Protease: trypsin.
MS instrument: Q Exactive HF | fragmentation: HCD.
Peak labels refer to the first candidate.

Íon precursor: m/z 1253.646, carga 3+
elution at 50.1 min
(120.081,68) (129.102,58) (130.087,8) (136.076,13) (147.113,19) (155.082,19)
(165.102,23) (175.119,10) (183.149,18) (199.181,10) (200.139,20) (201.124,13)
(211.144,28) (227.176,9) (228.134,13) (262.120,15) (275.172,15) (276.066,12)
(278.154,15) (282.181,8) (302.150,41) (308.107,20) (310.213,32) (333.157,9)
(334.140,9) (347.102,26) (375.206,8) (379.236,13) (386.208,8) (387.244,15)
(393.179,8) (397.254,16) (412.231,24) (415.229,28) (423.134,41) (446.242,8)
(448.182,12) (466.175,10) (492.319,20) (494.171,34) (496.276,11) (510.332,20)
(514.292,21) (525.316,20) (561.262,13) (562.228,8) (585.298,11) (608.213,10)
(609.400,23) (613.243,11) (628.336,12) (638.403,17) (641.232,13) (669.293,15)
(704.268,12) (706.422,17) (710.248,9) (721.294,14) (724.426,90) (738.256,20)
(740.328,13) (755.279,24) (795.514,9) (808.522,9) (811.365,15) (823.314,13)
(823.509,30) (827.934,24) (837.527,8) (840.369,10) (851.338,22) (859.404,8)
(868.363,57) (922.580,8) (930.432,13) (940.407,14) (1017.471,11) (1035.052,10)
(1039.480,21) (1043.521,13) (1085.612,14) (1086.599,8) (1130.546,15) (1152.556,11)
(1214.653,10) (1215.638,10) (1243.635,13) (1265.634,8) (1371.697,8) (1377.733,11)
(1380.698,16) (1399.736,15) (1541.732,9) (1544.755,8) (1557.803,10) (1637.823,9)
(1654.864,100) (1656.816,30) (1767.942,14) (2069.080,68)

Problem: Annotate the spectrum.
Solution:
| m/z | ion |
|---|---|
| 147.113 | y1 |
| 275.172 | y3 |
| 412.231 | y4 |
| 525.316 | y5 |
| 638.403 | y6 |
| 1085.612 | y10 |
| 1214.653 | y11 |
| 1399.736 | y13 |
| 1557.803 | y15 |
| 1654.864 | y16 |
| 827.934 | y16²⁺ |
| 1767.942 | y17 |
| 2069.080 | y20 |
| 1035.052 | y20²⁺ |
| 308.107 | b2 |
| 423.134 | b3 |
| 494.171 | b4 |
| 755.279 | b6 |
| 868.363 | b7 |
| 129.102 | y1-H2O |
| 130.087 | y1-NH3 |
| 200.139 | y2-H2O |
| 201.124 | y2-NH3 |
| 1637.823 | y16-NH3 |
| 738.256 | b6-NH3 |
| 851.338 | b7-NH3 |
| 466.175 | a4 |
| 840.369 | a7 |
| 302.150 | int. PGF |
| 310.213 | int. PIV |
| 333.157 | int. AFN |
| 334.140 | int. DAF |
| 347.102 | int. C[Carbamidomethyl]DA |
| 375.206 | int. FNI |
| 446.242 | int. AFNI |
| 448.182 | int. DAFN |
| 510.332 | int. PIVSL |
| 609.400 | int. PIVSLV |
| 120.081 | imm. F |
| 136.076 | imm. Y |

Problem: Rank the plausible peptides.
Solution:
1. FC[Carbamidomethyl]DAFNIPIVSLVDVPGFLPGTGQEYNAVILHGAK (very high, 99%)

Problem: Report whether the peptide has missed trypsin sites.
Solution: No, none.

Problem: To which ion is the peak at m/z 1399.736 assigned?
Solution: Peak at m/z 1399.736, assigned y13: the last 13 residues (GQEYNAVILHGAK), charge 1+.